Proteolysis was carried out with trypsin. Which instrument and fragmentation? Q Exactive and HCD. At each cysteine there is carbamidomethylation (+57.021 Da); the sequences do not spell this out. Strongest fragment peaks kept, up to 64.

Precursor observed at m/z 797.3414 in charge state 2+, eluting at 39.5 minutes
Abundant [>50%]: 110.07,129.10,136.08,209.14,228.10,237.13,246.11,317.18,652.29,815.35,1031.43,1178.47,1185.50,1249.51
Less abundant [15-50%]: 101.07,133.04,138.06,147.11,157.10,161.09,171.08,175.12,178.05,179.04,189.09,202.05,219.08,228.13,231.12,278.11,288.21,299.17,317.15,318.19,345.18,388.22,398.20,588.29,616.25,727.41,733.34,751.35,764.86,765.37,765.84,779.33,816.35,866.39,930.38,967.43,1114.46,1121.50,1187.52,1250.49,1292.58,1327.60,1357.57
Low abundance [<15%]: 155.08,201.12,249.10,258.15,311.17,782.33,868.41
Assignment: STGVAM[+15.9949]TDYGCM[+15.9949]LR (confidence 99%)
Monoisotopic mass: 1592.6633 Da; Intensity explained: 53%; Cleavages seen: 10 of 13; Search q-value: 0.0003; Order taken from the database: S1-T2, G10-M12
Assignments:
133.04 imm(C(cam))
136.08 imm(Y)
161.09 a2
171.08 b2-H2O
175.12 y1
189.09 b2
228.10 b3-H2O
228.13 internal GVA
246.11 b3
258.15 internal TGV
288.21 y2
317.18 a4
345.18 b4
398.20 b5-H2O
588.29 y5-CH4SO
616.25 y10-H2O++
652.29 y5
779.33 b8
815.35 y6
866.39 y7-CH4SO
930.38 y7
967.43 y8-CH4SO
1031.43 y8
1178.47 y9
1185.50 y10-CH4SO
1249.51 y10